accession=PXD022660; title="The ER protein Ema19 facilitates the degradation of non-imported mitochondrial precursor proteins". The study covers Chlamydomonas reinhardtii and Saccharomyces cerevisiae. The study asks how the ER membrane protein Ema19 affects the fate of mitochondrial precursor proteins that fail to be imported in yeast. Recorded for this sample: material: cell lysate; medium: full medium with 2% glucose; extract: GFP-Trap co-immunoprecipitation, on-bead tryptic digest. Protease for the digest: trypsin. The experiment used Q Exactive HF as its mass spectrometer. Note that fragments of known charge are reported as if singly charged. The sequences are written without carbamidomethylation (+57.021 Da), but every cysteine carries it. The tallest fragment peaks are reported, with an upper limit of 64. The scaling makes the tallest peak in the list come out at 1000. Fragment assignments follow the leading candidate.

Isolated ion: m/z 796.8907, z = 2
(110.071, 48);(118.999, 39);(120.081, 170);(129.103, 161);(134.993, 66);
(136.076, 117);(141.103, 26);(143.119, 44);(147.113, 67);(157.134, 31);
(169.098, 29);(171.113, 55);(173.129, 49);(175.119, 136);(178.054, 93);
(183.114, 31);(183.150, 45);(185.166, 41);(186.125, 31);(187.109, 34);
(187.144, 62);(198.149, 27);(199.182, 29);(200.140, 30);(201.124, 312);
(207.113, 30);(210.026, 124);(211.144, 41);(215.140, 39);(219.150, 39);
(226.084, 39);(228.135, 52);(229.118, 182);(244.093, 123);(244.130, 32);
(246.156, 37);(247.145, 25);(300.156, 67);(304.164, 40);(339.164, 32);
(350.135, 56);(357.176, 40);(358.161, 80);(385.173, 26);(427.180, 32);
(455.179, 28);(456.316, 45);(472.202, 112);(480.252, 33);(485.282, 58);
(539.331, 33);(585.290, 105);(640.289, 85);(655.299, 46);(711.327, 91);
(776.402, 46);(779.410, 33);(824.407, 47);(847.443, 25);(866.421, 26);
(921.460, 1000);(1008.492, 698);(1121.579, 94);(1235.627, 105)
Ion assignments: imm(Y) = 136.076 | y1 = 175.119 | int(PL-28) = 183.150 | int(NL-28) = 200.140 | a2 = 201.124 | int(PL) = 211.144 | int(EN-18) = 226.084 | int(NL) = 228.135 | b2 = 229.118 | int(EN) = 244.093 | y2 = 246.156 | int(IEN-18) = 339.164 | int(IEN) = 357.176 | b3 = 358.161 | b4-17 = 455.179 | b4 = 472.202 | y4 = 480.252 | b5 = 585.290 | y5 = 640.289 | b6-17 = 655.299 | y6 = 711.327 | y7 = 824.407 | y8 = 921.460 | y9 = 1008.492 | y10 = 1121.579 | y11 = 1235.627
Hits:
  DIENLSPLACAYAR: secure
Modifications: only the fixed ones | Monoisotopic mass: 1591.7664 Da | Error: +0.3 ppm | Intensity explained: 66% | Measured neutral mass: 1591.767 Da | Cleavage: one end was not made by the enzyme